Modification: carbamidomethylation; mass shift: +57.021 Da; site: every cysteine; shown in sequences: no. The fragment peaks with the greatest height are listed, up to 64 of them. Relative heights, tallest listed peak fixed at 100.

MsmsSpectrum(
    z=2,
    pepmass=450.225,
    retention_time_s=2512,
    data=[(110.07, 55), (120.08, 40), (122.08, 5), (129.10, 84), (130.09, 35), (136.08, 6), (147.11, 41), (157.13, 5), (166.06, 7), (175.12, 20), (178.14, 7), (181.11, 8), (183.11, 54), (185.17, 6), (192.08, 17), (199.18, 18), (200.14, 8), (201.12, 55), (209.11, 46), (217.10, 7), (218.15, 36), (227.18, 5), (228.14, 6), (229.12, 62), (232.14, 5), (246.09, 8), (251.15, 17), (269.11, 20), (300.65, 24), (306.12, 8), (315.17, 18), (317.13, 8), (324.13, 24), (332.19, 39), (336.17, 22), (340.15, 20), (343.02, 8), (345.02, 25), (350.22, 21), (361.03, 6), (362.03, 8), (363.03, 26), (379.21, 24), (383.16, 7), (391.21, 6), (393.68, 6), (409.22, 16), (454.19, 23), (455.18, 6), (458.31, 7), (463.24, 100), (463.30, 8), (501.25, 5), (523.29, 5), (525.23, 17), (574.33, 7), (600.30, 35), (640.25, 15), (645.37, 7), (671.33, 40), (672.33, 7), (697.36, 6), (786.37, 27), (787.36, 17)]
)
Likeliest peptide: LDAHMNAK
Confidence: secure, 99%
Alternatives: none in contention
Modified residues: none
Share of listed intensity explained: 61%
Neutral mass: 898.435 Da
Labelled peaks: immonium H = 110.07; y1-H2O = 129.10; y1-NH3 = 130.09; y1 = 147.11; internal AH-CO = 181.11; y2-H2O = 200.14; a2 = 201.12; internal AH = 209.11; y2 = 218.15; b2 = 229.12; internal MN = 246.09; internal HM = 269.11; y5 2+ = 300.65; y3-NH3 = 315.17; internal MNA = 317.13; internal DAH = 324.13; y3 = 332.19; y6 2+ = 336.17; internal AHM = 340.15; y7 2+ = 393.68; internal AHMN = 454.19; y4 = 463.24; y5 = 600.30; y6 = 671.33

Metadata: The sample derives from Homo sapiens. Fragmentation technique: HCD.